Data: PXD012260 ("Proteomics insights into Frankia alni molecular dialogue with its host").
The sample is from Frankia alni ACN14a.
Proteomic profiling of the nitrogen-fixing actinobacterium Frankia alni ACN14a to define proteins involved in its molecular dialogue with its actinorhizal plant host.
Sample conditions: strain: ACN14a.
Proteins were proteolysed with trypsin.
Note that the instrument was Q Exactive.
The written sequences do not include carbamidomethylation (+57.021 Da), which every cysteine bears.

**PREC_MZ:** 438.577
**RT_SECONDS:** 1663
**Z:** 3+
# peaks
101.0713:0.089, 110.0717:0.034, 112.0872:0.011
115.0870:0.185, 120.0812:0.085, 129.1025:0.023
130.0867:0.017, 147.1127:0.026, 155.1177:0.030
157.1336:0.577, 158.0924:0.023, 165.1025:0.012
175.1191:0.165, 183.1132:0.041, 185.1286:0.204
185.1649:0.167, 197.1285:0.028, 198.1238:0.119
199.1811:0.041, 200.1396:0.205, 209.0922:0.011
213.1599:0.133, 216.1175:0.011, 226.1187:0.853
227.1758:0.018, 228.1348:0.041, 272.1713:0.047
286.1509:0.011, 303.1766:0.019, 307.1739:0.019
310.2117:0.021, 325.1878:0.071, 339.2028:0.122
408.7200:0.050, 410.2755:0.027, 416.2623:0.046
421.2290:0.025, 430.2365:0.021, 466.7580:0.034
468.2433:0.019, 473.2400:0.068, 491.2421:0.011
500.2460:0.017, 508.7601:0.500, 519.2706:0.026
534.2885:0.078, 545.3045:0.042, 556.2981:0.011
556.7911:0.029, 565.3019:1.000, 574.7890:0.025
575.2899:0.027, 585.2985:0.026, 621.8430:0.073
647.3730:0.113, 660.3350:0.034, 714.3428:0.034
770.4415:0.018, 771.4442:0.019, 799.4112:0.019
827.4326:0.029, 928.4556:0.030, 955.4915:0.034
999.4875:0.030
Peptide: ALLAERDELQR, 99%
PTMs: none; Elemental formula: C55H96N18O19; Monoisotopic mass: 1312.7099 Da; Intensity explained: 52%; Bonds covered: 10 of 10; Source protein: Malate synthase G (aceB, Q0REJ5); Location: 52-62; Observed mass: 1312.709 Da; Order not fixed by the main ion series: none
Interpreted peaks: y_9^2+ 565.3019, a_2 157.1336, y_8^2+ 508.7601, b_2 185.1286, y_1 175.1191, imm(Q) 101.0713, y_10^2+ 621.8430, y_7^2+ 473.2400, y_6^2+ 408.7200, y_3 416.2623, y_4 545.3045, int LL-CO 199.1811, y_5 660.3350, y_8-NH3 999.4875, y_7-NH3 928.4556, y_9-NH3^2+ 556.7911, y_1-NH3 158.0924, y_6-NH3 799.4112, y_2 303.1766, int LL 227.1758, y_8-NH3^2+ 500.2460, imm(R-NH3) 112.0872, y_9-H2O^2+ 556.2981, y_2-NH3 286.1509